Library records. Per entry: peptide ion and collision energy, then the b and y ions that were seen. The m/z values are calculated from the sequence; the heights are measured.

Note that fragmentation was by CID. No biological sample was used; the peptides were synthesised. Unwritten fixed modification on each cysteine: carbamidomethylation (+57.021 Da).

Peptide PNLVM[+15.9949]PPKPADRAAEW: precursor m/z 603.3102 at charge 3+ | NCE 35
205.10 / 200 y1
212.10 / 1200 b2
316.66 / 100 y5++
325.19 / 1000 b3
424.26 / 300 b4
458.22 / 700 y8++
495.78 / 100 b9++
522.27 / 100 y9++
571.29 / 1100 b5
588.81 / 200 b11++
619.32 / 3000 y11++
632.32 / 500 y5
668.34 / 100 b6
692.84 / 3100 y12++
702.38 / 100 b13++
737.90 / 200 b14++
742.37 / 6298 y13++
747.34 / 300 y6
765.40 / 100 b7
798.91 / 9999 y14++
802.42 / 800 b15++
818.38 / 200 y7
855.94 / 6801 y15++
893.49 / 100 b8
915.43 / 2600 y8
1140.58 / 100 y10
1237.63 / 600 y11

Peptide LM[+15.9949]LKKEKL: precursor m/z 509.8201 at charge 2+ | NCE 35
260.20 / 500 y2
261.13 / 800 b2
374.21 / 500 b3
380.23 / 300 b6++
389.24 / 300 y3
444.27 / 9999 b7++
453.28 / 4499 y7++
517.33 / 500 y4
630.40 / 300 b5
645.43 / 600 y5
758.51 / 1899 y6
759.44 / 1500 b6
905.55 / 100 y7

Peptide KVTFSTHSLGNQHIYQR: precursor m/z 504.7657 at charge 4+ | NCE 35
228.17 / 233 b2
303.18 / 233 y2
358.70 / 698 y5++
401.22 / 465 b7++
444.73 / 349 b8++
451.57 / 1279 y11+++
466.24 / 2325 y3
479.75 / 116 y7++
479.91 / 1511 b13+++
485.25 / 349 y12+++
508.26 / 233 y8++
514.26 / 465 y13+++
517.61 / 465 b14+++
563.32 / 1279 b5
564.80 / 698 y9++
571.96 / 233 b15+++
579.32 / 1628 y4
586.81 / 349 b11++
596.96 / 9882 y15+++
608.32 / 1976 y10++
629.99 / 9999 y16+++
650.84 / 814 b12++
664.37 / 233 b6
676.84 / 581 y11++
716.38 / 349 y5
719.37 / 581 b13++
727.37 / 233 y12++
770.88 / 814 y13++
844.44 / 581 y6

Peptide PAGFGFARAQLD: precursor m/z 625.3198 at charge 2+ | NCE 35
226.12 / 1000 b3
247.13 / 600 y2
373.19 / 1600 b4
375.19 / 200 y3
402.71 / 600 b8++
430.21 / 700 b5
438.23 / 200 b9++
446.22 / 600 y4
502.26 / 4699 b10++
512.76 / 200 y9++
541.27 / 500 y10++
558.80 / 9999 b11++
577.28 / 1600 b6
602.33 / 1500 y5
648.31 / 300 b7
673.36 / 3200 y6
804.42 / 1500 b8
820.43 / 1999 y7
875.45 / 1000 b9
877.45 / 7099 y8
1003.51 / 2099 b10
1024.52 / 1000 y9
1081.54 / 4699 y10
1152.58 / 1000 y11

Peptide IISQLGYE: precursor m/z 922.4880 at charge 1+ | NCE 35
311.12 / 700 y2
368.15 / 900 y3
442.27 / 1999 b4
481.23 / 2199 y4
555.35 / 4099 b5
609.29 / 1300 y5
612.37 / 2199 b6
696.32 / 4199 y6
775.43 / 9999 b7
809.40 / 200 y7

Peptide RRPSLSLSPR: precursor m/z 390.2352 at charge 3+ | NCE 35
136.59 / 200 y2++
157.11 / 1200 b2++
175.12 / 2400 y1
180.11 / 100 y3++
236.65 / 300 y4++
249.15 / 1000 b4++
272.17 / 2099 y2
280.16 / 300 y5++
305.69 / 700 b5++
313.21 / 800 b2
336.71 / 200 y6++
349.21 / 1999 b6++
359.20 / 6801 y3
380.22 / 6801 y7++
405.75 / 1600 b7++
410.26 / 200 b3
428.75 / 900 y8++
449.27 / 9999 b8++
472.29 / 4499 y4
497.79 / 2900 b9++
506.80 / 3501 y9++
559.32 / 6899 y5
610.38 / 100 b5
672.40 / 700 y6
759.44 / 300 y7
810.49 / 100 b7
856.49 / 1700 y8

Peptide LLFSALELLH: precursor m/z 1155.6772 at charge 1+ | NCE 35
374.24 / 500 b3
382.24 / 400 y3
511.29 / 1300 y4
532.31 / 600 b5
624.37 / 600 y5
645.40 / 800 b6
695.41 / 800 y6
774.44 / 3100 b7
782.44 / 1100 y7
887.52 / 9999 b8
929.51 / 2900 y8
1000.61 / 8598 b9
1042.59 / 400 y9

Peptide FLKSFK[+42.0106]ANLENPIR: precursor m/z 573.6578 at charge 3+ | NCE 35
175.12 / 500 y1
193.13 / 200 y3++
250.15 / 200 y4++
261.16 / 1000 b2
288.20 / 500 y2
314.67 / 200 y5++
371.22 / 1100 y6++
385.26 / 3798 y3
389.25 / 900 b3
397.23 / 1200 b6++
428.24 / 2300 y7++
432.75 / 1700 b7++
463.76 / 1700 y8++
476.29 / 900 b4
489.77 / 2600 b8++
499.30 / 8700 y4
546.32 / 9701 b9++
548.81 / 900 y9++
610.84 / 3701 b10++
623.36 / 600 b5
628.34 / 9999 y5
665.86 / 1500 y11++
667.86 / 1500 b11++
716.39 / 300 b12++
729.91 / 4299 y12++
741.43 / 3200 y6
772.93 / 700 b13++
786.45 / 1700 y13++
793.46 / 1400 b6
855.47 / 2300 y7
864.50 / 2300 b7
926.51 / 1300 y8
978.54 / 800 b8
1091.62 / 200 b9

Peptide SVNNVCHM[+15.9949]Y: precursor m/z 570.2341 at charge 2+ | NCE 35
182.08 / 941 y1
187.11 / 706 b2
301.15 / 235 b3
313.61 / 118 y4++
329.12 / 823 y2
363.14 / 235 y5++
406.18 / 118 b7++
415.19 / 1529 b4
420.16 / 235 y6++
466.18 / 3881 y3
477.18 / 3059 y7++
479.70 / 5175 b8++
514.26 / 3410 b5
526.72 / 588 y8++
626.21 / 9999 y4
674.29 / 941 b6
725.27 / 2705 y5
811.35 / 706 b7
839.32 / 1529 y6
953.36 / 2235 y7
958.39 / 941 b8
1052.43 / 235 y8

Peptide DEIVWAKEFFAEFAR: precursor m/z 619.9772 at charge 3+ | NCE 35
245.08 / 1500 b2
246.16 / 400 y2
297.16 / 300 y5++
358.16 / 2199 b3
370.69 / 700 y6++
393.22 / 1899 y3
444.22 / 600 y7++
457.23 / 1700 b4
486.25 / 300 b8++
522.27 / 3200 y4
559.78 / 700 b9++
572.79 / 1000 y9++
593.30 / 4099 y5
608.31 / 1300 y10++
633.31 / 1400 b10++
643.31 / 600 b5
668.83 / 2500 b11++
701.35 / 9999 y11++
714.35 / 600 b6
733.35 / 1999 b12++
740.37 / 1999 y6
750.89 / 9599 y12++
806.89 / 300 b13++
807.43 / 6401 y13++
842.44 / 700 b7
887.44 / 200 y7
971.48 / 800 b8
1118.55 / 900 b9
1265.62 / 200 b10

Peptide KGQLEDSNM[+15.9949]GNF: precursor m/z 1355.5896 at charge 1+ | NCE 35
427.27 / 300 b4
484.19 / 100 y4
556.31 / 1800 b5
598.23 / 300 y5
671.34 / 9999 b6
685.26 / 300 y6
758.37 / 1500 b7
800.29 / 500 y7
872.41 / 2700 b8
929.33 / 500 y8
1019.45 / 1800 b9
1042.41 / 1000 y9
1076.47 / 900 b10
1170.47 / 500 y10
1190.51 / 6098 b11
1227.49 / 3100 y11

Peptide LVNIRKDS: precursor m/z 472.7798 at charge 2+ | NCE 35
213.16 / 1700 b2
221.08 / 300 y2
327.20 / 800 b3
349.17 / 500 y3
362.75 / 300 b6++
366.70 / 6000 y6++
416.24 / 5400 y7++
420.26 / 9999 b7++
440.29 / 500 b4
505.27 / 1000 y4
596.39 / 600 b5
618.36 / 1200 y5
724.48 / 900 b6
732.40 / 8900 y6
831.47 / 300 y7

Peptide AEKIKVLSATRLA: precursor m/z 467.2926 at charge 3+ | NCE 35
201.09 / 1837 b2
266.17 / 102 y5++
309.68 / 204 y6++
329.18 / 306 b3
335.22 / 1122 b6++
359.24 / 612 y3
366.22 / 918 y7++
391.76 / 3061 b7++
415.76 / 306 y8++
435.28 / 1734 b8++
442.27 / 1531 b4
460.29 / 3366 y4
479.81 / 816 y9++
531.32 / 3674 y5
536.35 / 3979 y10++
570.36 / 1224 b5
599.37 / 612 b11++
600.40 / 8671 y11++
618.36 / 9999 y6
655.91 / 510 b12++
664.92 / 816 y12++
669.43 / 1734 b6
731.44 / 1734 y7
782.51 / 510 b7
830.51 / 612 y8
869.55 / 102 b8

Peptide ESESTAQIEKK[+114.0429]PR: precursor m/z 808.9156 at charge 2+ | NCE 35
272.17 / 2400 y2
514.31 / 5297 y3
534.20 / 400 b5
542.32 / 500 y8++
552.26 / 300 b10++
592.84 / 1999 y9++
636.36 / 7997 y10++
642.40 / 6298 y4
700.88 / 2900 y11++
744.39 / 3100 y12++
771.45 / 9999 y5
846.38 / 500 b8
884.53 / 3200 y6
975.43 / 800 b9
1012.59 / 3899 y7
1083.63 / 3701 y8
1103.52 / 1400 b10
1184.67 / 400 y9
1271.71 / 900 y10
1345.66 / 900 b11